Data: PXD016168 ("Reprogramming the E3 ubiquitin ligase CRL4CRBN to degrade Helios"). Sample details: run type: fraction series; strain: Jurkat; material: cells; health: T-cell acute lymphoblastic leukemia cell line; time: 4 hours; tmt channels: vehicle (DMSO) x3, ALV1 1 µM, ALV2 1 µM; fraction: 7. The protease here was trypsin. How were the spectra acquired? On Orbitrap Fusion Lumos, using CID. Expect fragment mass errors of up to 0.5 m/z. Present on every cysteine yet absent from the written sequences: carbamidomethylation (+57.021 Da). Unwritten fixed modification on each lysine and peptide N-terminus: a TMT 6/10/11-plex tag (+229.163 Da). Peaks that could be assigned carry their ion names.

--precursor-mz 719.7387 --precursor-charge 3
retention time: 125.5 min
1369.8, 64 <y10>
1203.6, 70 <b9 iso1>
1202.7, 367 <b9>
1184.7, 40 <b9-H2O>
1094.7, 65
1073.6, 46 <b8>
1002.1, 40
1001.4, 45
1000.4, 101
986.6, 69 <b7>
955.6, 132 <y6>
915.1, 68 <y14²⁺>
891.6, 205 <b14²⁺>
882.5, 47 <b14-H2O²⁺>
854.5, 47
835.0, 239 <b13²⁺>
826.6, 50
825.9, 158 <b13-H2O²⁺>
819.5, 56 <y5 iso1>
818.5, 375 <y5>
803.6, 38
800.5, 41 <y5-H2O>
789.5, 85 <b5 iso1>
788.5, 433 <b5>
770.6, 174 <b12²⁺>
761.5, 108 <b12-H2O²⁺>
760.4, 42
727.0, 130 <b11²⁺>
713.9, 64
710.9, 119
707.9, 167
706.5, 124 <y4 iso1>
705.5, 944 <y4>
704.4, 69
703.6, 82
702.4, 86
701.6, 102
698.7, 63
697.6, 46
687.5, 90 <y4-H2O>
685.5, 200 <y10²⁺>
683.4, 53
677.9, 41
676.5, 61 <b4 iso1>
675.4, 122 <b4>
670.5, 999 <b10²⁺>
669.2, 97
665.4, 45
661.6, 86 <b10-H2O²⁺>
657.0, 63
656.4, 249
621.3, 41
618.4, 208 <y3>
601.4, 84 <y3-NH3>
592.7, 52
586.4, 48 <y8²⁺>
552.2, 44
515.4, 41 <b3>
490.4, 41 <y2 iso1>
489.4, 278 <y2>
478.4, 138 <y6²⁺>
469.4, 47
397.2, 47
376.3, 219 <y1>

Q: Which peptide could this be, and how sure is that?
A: VSVCIPTSEHLSELK [firm]

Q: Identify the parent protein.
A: Zinc finger protein 280D (ZNF280D, Q6N043), residues 726 to 740.

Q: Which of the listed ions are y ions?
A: y1, y2, y3, y4, y5, y6, y8, y10 and y14.

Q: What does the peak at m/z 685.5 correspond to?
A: m/z 685.5 is identified as y10²⁺, representing the last 10 residues (PTSEHLSELK), charge 2+.

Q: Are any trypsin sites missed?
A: None.